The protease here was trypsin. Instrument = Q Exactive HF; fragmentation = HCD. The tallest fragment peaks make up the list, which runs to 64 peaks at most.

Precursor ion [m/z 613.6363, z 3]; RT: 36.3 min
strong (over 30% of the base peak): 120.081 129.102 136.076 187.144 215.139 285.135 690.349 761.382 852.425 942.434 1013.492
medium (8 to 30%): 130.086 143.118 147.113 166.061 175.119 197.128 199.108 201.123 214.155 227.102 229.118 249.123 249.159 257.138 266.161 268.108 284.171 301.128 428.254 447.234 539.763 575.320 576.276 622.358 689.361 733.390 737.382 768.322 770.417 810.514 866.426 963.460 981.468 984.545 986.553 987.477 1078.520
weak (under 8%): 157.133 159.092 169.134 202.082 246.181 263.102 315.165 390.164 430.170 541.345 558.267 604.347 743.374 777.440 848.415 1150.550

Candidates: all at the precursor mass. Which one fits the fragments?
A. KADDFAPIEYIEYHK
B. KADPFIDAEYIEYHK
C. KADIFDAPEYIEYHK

The answer is C, KADIFDAPEYIEYHK. Matched b and y ions by option: 10 for A, 10 for B and 16 for C.

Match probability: 99%
Interpreted peaks: 120.081 (immonium F), 129.102 (y1-H2O), 130.086 (y1-NH3), 136.076 (immonium Y), 147.113 (y1), 199.108 (int PE-CO), 201.123 (int DI-CO), 227.102 (int PE), 229.118 (int DI), 263.102 (int FD), 266.161 (y2-H2O), 284.171 (y2), 301.128 (int YH), 315.165 (b3), 390.164 (int PEY), 428.254 (b4), 430.170 (int EYH), 447.234 (y3), 539.763 (y8^2+), 558.267 (y4-H2O), 575.320 (b5), 576.276 (y4), 689.361 (y5), 690.349 (b6), 733.390 (a7), 743.374 (b7-H2O), 761.382 (b7), 852.425 (y6), 963.460 (y7-H2O), 981.468 (y7), 987.477 (b9), 1078.520 (y8), 1150.550 (b10)